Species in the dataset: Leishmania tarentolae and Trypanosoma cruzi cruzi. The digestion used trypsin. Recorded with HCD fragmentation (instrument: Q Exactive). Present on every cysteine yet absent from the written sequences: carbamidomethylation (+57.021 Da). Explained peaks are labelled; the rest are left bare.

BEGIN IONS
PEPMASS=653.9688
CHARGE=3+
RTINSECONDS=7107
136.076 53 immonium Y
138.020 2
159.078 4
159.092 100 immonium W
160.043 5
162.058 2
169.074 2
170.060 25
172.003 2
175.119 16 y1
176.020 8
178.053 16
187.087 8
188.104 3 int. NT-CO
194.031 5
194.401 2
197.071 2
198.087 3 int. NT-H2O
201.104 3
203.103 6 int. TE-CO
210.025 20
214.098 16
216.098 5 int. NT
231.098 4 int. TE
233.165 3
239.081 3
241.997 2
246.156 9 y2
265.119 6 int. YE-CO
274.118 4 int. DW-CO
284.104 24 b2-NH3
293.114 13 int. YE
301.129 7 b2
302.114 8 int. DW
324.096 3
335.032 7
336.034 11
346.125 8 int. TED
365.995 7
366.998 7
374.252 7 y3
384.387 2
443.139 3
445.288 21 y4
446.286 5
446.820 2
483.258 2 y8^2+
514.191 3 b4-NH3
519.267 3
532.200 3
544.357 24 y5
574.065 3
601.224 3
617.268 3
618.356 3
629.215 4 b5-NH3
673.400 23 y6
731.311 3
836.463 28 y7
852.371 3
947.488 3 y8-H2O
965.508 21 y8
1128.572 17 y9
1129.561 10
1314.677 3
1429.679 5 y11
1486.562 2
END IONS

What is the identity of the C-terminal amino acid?
R = arginine.

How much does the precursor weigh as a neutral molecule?
1958.885 Da = 3 × (m/z − 1.00728).

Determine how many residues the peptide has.
The peptide has 15 residues.

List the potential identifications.
  WNTEDWYEYEVAKAR - 99%

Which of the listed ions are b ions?
b2.

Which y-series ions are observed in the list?
y1, y2, y3, y4, y5, y6, y7, y8, y9 and y11.